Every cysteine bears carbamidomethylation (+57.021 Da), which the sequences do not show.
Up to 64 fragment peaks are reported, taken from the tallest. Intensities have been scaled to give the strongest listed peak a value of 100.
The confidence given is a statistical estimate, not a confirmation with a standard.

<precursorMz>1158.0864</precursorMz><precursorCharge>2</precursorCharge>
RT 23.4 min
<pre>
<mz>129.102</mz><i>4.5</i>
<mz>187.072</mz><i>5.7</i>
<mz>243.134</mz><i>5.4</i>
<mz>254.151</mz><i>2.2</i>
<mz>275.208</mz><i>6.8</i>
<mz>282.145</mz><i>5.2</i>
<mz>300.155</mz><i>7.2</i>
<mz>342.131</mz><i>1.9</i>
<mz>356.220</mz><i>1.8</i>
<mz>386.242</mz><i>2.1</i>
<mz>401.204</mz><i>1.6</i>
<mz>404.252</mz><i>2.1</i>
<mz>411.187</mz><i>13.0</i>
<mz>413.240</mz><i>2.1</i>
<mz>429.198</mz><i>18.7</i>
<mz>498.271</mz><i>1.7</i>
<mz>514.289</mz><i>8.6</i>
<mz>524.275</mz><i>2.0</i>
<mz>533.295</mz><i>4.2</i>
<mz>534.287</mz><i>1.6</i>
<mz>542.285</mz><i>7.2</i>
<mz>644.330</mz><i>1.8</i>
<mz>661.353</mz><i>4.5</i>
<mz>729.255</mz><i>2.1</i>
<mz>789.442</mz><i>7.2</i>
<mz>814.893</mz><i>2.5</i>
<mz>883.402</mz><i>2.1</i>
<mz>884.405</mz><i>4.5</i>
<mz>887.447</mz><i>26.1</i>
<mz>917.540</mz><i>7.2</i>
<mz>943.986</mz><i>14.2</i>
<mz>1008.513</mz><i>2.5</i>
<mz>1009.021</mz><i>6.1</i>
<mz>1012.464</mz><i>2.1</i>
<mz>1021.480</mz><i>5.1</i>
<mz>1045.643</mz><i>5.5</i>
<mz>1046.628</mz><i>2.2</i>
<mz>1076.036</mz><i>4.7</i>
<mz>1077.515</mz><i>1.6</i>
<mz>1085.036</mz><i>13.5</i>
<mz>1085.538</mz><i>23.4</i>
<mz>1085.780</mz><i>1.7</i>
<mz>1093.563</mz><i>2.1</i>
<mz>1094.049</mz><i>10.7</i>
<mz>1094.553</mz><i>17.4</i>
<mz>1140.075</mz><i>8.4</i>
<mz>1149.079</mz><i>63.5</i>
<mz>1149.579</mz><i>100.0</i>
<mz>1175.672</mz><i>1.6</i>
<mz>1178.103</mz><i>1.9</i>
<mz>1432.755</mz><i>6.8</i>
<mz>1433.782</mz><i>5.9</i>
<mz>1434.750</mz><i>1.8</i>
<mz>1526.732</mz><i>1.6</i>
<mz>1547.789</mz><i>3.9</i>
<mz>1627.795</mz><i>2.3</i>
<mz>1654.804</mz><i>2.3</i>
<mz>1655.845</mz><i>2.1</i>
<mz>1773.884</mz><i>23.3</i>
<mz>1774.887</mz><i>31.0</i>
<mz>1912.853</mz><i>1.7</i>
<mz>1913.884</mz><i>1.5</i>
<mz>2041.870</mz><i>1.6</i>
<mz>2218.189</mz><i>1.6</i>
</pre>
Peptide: EGLELPEDEEEKKKQEEKK, 99%
Mods: none
Molecular formula: C98H163N25O39
Calculated monoisotopic mass: 2314.1540 Da
Explained intensity: 84%
Observed mass: 2314.158 Da
Residues whose order the peaks leave open: P6-E7
Fragment annotation: 275.208: y2; 404.252: y3; 533.295: y4; 661.353: y5; 789.442: y6; 917.540: y7; 1045.643: y8; 1432.755: y11; 1547.789: y12; 1773.884: y14; 887.447: y14²⁺; 943.986: y15²⁺; 1008.513: y16²⁺; 1093.563: y18²⁺; 187.072: b2; 300.155: b3; 429.198: b4; 542.285: b5; 883.402: b8; 1012.464: b9; 1526.732: b13; 1654.804: b14; 1085.036: b18²⁺; 129.102: y1-H2O; 386.242: y3-H2O; 644.330: y5-NH3; 282.145: b3-H2O; 411.187: b4-H2O; 524.275: b5-H2O; 1076.036: b18-H2O²⁺; 401.204: a4; 514.289: a5; 1149.079: precursor-H2O²⁺; 1149.579: precursor-NH3²⁺; 243.134: LE internal; 342.131: PED internal; 356.220: LEL internal; 413.240: GLEL internal; 729.255: PEDEEE internal; 1085.538: b18²⁺ 13C; 1774.887: y14 13C

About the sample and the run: Taxon: Homo sapiens. Sample details: extract: whole proteome; method: triplex SILAC (light/medium/heavy), basic reversed-phase fractionation, Q Exactive; silac mix: light lenalidomide 1 uM, medium lenalidomide 10 uM, heavy DMSO; fraction: 04. Peptides were generated by digestion with trypsin. Spectra were acquired by HCD fragmentation.